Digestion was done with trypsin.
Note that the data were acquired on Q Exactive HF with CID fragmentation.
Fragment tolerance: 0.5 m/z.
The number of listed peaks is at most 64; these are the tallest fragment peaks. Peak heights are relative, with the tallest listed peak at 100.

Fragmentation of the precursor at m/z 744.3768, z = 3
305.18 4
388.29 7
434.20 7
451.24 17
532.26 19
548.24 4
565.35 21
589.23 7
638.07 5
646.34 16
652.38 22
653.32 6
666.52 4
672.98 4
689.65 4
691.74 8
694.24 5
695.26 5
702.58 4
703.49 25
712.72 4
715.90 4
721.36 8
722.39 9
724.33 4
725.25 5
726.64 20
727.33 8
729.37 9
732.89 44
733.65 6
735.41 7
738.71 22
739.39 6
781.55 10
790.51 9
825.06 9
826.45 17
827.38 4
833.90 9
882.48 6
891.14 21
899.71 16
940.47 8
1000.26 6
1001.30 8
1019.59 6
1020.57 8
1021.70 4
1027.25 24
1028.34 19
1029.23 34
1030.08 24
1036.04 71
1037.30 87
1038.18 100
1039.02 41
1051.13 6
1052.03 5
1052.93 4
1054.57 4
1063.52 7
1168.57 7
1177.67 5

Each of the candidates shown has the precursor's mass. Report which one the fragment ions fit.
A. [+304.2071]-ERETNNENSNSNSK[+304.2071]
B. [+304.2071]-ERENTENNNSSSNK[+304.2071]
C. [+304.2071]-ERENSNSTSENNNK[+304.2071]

B, [+304.2071]-ERENTENNNSSSNK[+304.2071].

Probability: 0.99
Interpreted peaks: 434.20 b1, 451.24 y1, 532.26 b6++, 565.35 y2, 589.23 b7++, 646.34 b8++, 652.38 y3, 653.32 y3 isotope, 703.49 b9++, 721.36 y4-H2O, 722.39 y4-NH3, 738.71 p-H2O+++, 739.39 y4, 781.55 b11-H2O++, 790.51 b11++, 825.06 b12-H2O++, 826.45 y5, 827.38 y5 isotope, 833.90 b12++, 891.14 b13++, 899.71 y13++, 940.47 y6, 1054.57 y7, 1063.52 b6, 1168.57 y8, 1177.67 b7